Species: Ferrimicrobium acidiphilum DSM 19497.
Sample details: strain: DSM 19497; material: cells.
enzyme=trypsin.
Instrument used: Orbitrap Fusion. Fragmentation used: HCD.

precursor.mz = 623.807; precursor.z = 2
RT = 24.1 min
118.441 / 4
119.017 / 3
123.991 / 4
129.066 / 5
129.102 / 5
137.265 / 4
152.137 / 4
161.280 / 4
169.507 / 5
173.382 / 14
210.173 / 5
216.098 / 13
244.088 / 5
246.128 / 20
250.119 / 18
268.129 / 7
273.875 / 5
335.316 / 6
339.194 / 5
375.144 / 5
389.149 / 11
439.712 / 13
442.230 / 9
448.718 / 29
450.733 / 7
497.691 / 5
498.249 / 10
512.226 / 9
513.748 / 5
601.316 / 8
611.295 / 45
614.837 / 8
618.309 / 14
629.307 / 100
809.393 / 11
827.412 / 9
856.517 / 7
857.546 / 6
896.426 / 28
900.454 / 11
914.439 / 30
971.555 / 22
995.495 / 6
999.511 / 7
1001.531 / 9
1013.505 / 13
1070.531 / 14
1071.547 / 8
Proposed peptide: HGYATVPTSVGAS
Match confidence: fairly confident
Modified residues: none
Elemental formula: C54H83N15O19
Calculated mass: 1245.5990 Da
Species: Ferrimicrobium acidiphilum
Observed mass: 1245.599 Da
Termini: one end was not made by the enzyme
Residues the ladder does not order: H1-V6, P7-T8, A12-S13
Peak assignments: 618.309 (y_7), 629.307 (b_6), 827.412 (b_8), 914.439 (b_9), 1013.505 (b_10), 1070.531 (b_11), 216.098 (y_3-H2O), 512.226 (b_5-H2O), 611.295 (b_6-H2O), 809.393 (b_8-H2O), 896.426 (b_9-H2O), 448.718 (b_9-H2O++), 995.495 (b_10-H2O), 498.249 (b_10-H2O++), 601.316 (a_6), 129.066 (int(GA)), 442.230 (int(PTSVG))